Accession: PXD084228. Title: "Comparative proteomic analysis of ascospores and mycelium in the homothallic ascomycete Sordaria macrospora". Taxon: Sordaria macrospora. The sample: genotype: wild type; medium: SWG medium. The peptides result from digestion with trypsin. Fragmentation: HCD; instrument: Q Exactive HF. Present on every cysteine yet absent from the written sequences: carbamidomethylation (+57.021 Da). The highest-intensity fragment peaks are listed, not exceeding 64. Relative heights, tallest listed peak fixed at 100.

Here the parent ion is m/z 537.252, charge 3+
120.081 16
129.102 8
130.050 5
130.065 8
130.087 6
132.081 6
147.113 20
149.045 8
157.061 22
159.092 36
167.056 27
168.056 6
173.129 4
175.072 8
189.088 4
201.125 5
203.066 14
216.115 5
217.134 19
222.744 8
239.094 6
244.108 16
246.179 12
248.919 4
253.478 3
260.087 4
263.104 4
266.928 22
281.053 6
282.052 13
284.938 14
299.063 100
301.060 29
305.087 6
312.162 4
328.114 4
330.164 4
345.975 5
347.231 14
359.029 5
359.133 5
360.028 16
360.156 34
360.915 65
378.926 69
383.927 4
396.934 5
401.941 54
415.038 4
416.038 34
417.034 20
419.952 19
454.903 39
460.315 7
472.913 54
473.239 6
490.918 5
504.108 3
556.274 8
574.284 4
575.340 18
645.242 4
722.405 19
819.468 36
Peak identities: 147.113 = y1; 246.179 = y2; 347.231 = y3; 460.315 = y4; 575.340 = y5; 722.405 = y6; 819.468 = y7; 203.066 = b2; 260.087 = b3; 129.102 = y1-18; 130.087 = y1-17; 574.284 = y10-17^2+; 175.072 = a2; 330.164 = DLT internal; 359.133 = DGW internal; 360.156 = PFD internal; 473.239 = PFDL internal; 120.081 = Imm-F; 159.092 = Imm-W
Assignment: SDGWDTEPFDLTVK [near certain]
Formula: C72H104N16O26
Theoretical neutral mass: 1608.7308 Da
Cleavages seen: 9 of 13
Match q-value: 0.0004
Protein match: Peptidase M20 dimerisation domain-containing protein (SMACR_06937, A0A8S8ZS56)
Residues: 163-176